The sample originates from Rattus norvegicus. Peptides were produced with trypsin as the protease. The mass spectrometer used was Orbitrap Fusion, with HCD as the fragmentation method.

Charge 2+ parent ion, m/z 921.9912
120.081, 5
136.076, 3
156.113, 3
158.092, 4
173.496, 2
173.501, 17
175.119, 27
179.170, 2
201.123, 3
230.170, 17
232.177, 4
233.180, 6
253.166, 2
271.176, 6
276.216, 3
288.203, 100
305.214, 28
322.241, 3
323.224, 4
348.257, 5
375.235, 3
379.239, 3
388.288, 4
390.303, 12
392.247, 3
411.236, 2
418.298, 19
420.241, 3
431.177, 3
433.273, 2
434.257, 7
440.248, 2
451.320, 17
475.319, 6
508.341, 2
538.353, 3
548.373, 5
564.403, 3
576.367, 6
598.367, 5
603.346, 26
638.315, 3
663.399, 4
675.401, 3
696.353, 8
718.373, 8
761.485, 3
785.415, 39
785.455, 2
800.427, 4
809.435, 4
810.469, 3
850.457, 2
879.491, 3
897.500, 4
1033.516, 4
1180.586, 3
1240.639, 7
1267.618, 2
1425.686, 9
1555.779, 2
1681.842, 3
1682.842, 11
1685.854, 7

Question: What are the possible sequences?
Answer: [TMTpro]-IGTSFSVEDISDIR, very strong

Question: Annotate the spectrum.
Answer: 120.081 imm. F | 158.092 y1-NH3 | 175.119 y1 | 201.123 int(IS) | 271.176 y2-NH3 | 288.203 y2 | 305.214 intact tag | 390.303 a1 | 418.298 b1 | 431.177 int(SVED) | 475.319 b2 | 548.373 a3 | 576.367 b3 | 603.346 y5 | 663.399 b4 | 718.373 y6 | 810.469 b5 | 879.491 b6-H2O | 897.500 b6 | 1033.516 y9 | 1180.586 y10 | 1240.639 b9 | 1267.618 y11 | 1425.686 y13 | 1555.779 b12

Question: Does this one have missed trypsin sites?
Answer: There are none.

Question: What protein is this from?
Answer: 18S rRNA (pseudouridine(1248)-N1)-methyltransferase (Emg1, A6ILJ1), residues 174 to 187.